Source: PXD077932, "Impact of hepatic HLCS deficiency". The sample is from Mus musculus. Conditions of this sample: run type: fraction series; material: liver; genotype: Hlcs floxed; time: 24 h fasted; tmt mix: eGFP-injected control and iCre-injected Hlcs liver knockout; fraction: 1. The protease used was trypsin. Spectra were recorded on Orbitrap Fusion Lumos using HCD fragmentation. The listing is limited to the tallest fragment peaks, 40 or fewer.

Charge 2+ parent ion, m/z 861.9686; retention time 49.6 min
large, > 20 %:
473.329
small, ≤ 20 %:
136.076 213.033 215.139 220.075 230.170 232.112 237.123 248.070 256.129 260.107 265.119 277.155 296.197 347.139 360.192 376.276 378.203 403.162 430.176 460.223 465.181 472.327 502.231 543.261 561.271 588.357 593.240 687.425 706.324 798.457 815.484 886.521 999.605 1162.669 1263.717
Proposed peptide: SC[+57.0215]VITYLAQVDPK[+229.1629] (very strong, 99%)
Mods: carbamidomethylation on C2 and a TMT 6/10/11-plex tag on K13
Molecular formula: C74[13C]4H128N17[15N]O23S
Precursor error: +0.1 ppm
Bonds covered: 11 of 12
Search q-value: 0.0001
Species: Mus musculus
Observed mass: 1721.923 Da
Annotated peaks: y2 (473.329); b2 (248.070); b3 (347.139); y3 (588.357); y1 (376.276); y6 (886.521); whole tag (230.170); y7 (999.605); y5 (815.484); y4 (687.425); ITY internal (378.203); TY internal (265.119); ITY-18 internal (360.192); b6-18 (706.324); TY-28 internal (237.123); y9 (1263.717); C[+57.0215]V internal (260.107); immonium Y (136.076); b5-18 (543.261); y8 (1162.669); y5-17 (798.457); b4 (460.223); C[+57.0215]V-28 internal (232.112); a2 (220.075); b5 (561.271); YL internal (277.155); IT internal (215.139)